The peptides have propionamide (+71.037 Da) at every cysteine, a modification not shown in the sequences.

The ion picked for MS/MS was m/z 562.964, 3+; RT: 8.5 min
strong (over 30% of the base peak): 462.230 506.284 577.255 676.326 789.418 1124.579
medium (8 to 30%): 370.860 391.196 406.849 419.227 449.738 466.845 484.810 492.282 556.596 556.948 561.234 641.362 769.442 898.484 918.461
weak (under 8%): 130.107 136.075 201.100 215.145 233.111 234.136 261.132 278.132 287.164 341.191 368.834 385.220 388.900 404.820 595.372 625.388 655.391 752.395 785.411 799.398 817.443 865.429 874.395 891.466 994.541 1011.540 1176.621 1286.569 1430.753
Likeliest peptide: GRKVAEQELVDASER
Posterior probability: 0.99
Mods: none; Monoisotopic mass: 1685.8697 Da; Matched intensity: 58%; Order not shown by the fragments: G1-E6, S13-R15
Labelled peaks: 385.220 (b7(2+)), 391.196 (y3), 449.738 (b8(2+)), 462.230 (y4), 506.284 (b9(2+)), 577.255 (y5), 641.362 (b6), 676.326 (y6), 752.395 (b7-NH3), 769.442 (b7), 789.418 (y7), 898.484 (b8), 918.461 (y8), 994.541 (b9-NH3), 1011.540 (b9)

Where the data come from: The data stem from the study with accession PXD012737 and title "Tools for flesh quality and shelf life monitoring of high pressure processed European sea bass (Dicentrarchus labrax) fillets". Sampled organism(s): Dicentrarchus labrax. Recorded for this sample: run type: pooled QC. The protease used was trypsin. Source instrument: TripleTOF 5600.